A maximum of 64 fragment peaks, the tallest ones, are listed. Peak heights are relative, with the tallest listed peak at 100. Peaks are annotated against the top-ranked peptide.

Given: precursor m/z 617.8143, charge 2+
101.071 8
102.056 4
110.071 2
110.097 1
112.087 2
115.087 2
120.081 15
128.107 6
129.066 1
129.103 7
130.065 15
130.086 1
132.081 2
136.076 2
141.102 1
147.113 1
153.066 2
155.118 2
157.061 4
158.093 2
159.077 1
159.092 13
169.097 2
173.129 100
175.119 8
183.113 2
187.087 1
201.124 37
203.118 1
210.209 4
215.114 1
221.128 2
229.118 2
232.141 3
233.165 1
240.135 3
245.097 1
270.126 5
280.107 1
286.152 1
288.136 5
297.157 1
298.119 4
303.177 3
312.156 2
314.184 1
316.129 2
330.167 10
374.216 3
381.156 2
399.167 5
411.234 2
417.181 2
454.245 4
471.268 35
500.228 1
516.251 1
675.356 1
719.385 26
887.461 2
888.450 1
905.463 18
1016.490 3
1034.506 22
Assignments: 175.119 y1, 232.141 y2, 303.177 y3, 374.216 y4, 471.268 y5, 719.385 y7, 905.463 y8, 1034.506 y9, 201.124 b2, 330.167 b3, 516.251 b4, 158.093 y1-17, 215.114 y2-17, 286.152 y3-17, 454.245 y5-17, 887.461 y8-18, 1016.490 y9-18, 183.113 b2-18, 312.156 b3-18, 173.129 a2, 101.071 int AG-28, 129.066 int AG, 141.102 int PA-28, 169.097 int PA, 229.118 int VE, 240.135 int PAA, 270.126 int WT-18, 288.136 int WT, 297.157 int PAAG, 298.119 int EW-18, 316.129 int EW, 102.056 immonium E, 112.087 immonium R-17, 120.081 immonium F, 159.092 immonium W
Top hit: TVEWTFPAAGR - secure
Modifications: none
Precursor mass error: -0.1 ppm
Bond coverage: 8 of 10
Source protein: Surface antigen domain-containing protein (H16_B1227, Q0K1V7)
Location: 77-87
Measured neutral mass: 1233.614 Da

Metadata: Sample organism: Cupriavidus necator H16. Experimental condition: strain: Re2058/pCB113 (derived from H16); material: promoter pull-down eluate from crude protein extract; medium: mineral salts medium with canola oil and urea; treatment: promoter DNA pull-down. Enzyme: trypsin. The measurements were made on Q Exactive HF. Note that fragments of known charge are reported as if singly charged.